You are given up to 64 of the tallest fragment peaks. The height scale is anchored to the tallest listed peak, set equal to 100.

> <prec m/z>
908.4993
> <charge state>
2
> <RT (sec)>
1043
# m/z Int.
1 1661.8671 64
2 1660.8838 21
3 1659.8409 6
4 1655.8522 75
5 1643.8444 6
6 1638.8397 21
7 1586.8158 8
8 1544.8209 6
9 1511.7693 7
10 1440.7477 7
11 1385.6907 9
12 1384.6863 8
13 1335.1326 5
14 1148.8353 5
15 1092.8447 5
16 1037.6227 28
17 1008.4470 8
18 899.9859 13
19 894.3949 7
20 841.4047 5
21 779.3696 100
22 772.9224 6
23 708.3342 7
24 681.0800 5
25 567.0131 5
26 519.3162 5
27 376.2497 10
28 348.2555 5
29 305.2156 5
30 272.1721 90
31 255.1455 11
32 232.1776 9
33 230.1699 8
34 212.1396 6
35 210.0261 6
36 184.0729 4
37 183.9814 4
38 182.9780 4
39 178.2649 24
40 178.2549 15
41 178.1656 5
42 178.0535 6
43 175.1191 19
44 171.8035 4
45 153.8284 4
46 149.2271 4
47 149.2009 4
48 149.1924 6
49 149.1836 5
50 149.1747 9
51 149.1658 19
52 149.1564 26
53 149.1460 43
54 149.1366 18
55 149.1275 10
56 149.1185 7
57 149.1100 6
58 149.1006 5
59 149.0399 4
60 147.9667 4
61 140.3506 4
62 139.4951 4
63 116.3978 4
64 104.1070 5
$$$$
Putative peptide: [TMTpro]-AK[TMTpro]NDAGYSEPR (prob. 99%)
Modifications: a TMTpro tag on the N-terminus and a TMTpro tag on K2
Precursor mass error: +3.8 ppm
Bonds covered: 7 of 10
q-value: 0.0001
Protein match: Titin (Ttn, A2ASS6)
Residues: 30409-30419
Observed mass: 1814.984 Da
Stretches of unproven order: G6-E9
Identified fragments:
y7: 779.3696
y2: 272.1721
b4: 1037.6227
y1: 175.1191
prec-NH3(2+): 899.9859
y2-NH3: 255.1455
b1: 376.2497
y9: 1008.4470
y6: 708.3342
y10: 1440.7477
y8: 894.3949
b9(2+): 772.9224
b9: 1544.8209
intact tag: 305.2156
a1: 348.2555

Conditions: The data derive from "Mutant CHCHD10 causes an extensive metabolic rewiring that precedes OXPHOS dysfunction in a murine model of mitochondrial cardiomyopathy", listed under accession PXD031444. Sample source (organism): Mus musculus. Sample details: material: heart. Digestion of the proteins employed trypsin. Spectra were recorded on Orbitrap Fusion Lumos using HCD fragmentation.